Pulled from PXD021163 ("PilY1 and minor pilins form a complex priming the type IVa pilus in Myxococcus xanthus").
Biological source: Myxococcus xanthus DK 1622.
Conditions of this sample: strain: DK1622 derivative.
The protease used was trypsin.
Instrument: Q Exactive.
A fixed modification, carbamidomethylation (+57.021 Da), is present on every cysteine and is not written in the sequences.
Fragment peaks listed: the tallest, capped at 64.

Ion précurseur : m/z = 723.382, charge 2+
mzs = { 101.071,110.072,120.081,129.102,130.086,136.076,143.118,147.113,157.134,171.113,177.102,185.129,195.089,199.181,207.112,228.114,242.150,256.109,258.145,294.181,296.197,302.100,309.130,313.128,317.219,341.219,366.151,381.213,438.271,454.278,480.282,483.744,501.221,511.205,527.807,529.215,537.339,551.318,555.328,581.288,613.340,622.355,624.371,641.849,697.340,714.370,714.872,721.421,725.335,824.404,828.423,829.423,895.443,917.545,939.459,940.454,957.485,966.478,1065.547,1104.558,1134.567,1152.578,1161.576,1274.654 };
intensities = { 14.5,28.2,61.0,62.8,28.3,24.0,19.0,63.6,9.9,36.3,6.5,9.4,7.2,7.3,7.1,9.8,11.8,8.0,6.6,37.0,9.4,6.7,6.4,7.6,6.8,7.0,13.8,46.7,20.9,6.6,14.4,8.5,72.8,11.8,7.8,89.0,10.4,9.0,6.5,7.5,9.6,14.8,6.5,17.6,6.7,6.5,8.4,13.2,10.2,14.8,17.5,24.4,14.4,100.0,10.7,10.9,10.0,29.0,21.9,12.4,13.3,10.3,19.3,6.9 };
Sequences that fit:
1. YGGGGHPVVAAVSFK	0.99
Theoretical neutral mass: 1444.7463 Da
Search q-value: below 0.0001
Organism: Myxococcus xanthus
Measured neutral mass: 1444.749 Da
Fragment annotation: y1 +K 147.113 | y2 +F 294.181 | y3 +S 381.213 | y4 +V 480.282 | y5 +A 551.318 | y6 +A 622.355 | y7 +V 721.421 | y9 +PV 917.545 | y10^2 +H 527.807 | y13^2 +GGG 613.340 | y14^2 +G 641.849 | b6 529.215 | b8 +PV 725.335 | b9 +V 824.404 | b10 +A 895.443 | b11 +A 966.478 | b11^2 483.744 | b12 +V 1065.547 | b13 +S 1152.578 | y1-H2O 129.102 | y1-NH3 130.086 | b6-H2O 511.205 | b13-H2O 1134.567 | a6 501.221 | a8 697.340 | precursor-H2O^2 714.370 | precursor-NH3^2 714.872 | internal VA-CO 143.118 | internal VA 171.113 | internal GH 195.089 | internal VAA 242.150 | internal AVS 258.145 | internal PVV 296.197 | internal GGGH 309.130 | internal VVAA 341.219 | internal PVVAA 438.271 | internal PVVAAV 537.339 | Imm-H 110.072 | Imm-F 120.081 | Imm-Y 136.076